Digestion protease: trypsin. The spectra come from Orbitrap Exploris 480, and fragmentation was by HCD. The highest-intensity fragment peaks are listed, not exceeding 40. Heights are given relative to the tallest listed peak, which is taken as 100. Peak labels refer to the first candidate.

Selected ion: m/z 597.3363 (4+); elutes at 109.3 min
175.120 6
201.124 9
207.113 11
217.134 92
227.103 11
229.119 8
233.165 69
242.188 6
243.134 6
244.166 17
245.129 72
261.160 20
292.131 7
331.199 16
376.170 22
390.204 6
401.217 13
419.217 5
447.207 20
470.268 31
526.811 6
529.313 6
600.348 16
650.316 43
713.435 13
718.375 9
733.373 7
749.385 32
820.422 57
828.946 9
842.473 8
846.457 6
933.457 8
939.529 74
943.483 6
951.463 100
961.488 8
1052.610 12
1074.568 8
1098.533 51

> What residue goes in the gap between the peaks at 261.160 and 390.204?
They sit 129.044 apart, and that matches glutamate (E) (residue mass 129.043).

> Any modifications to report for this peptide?
Yep: carbamidomethylation on C9.

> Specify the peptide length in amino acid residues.
Its length is 20 residues.

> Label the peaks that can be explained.
- 175.120: y1+ +R
- 401.217: y3+ +PE
- 529.313: y4+ +K
- 600.348: y5+ +A
- 713.435: y6+ +I
- 842.473: y7+ +E
- 939.529: y8+ +P
- 470.268: y8++
- 1052.610: y9+ +L
- 526.811: y9++
- 828.946: y14++
- 261.160: b2+ +FL
- 390.204: b3+ +E
- 820.422: y14-NH3++
- 233.165: a2+

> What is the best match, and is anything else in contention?
FLEVIKPFC[Carbamidomethyl]SILPEIAKPER (secure, 99%)

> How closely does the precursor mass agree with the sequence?
Against the calculated m/z of 597.3355, the error is +1.3 ppm.

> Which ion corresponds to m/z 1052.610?
m/z 1052.610: y9+, the last 9 residues (LPEIAKPER), charge 1+.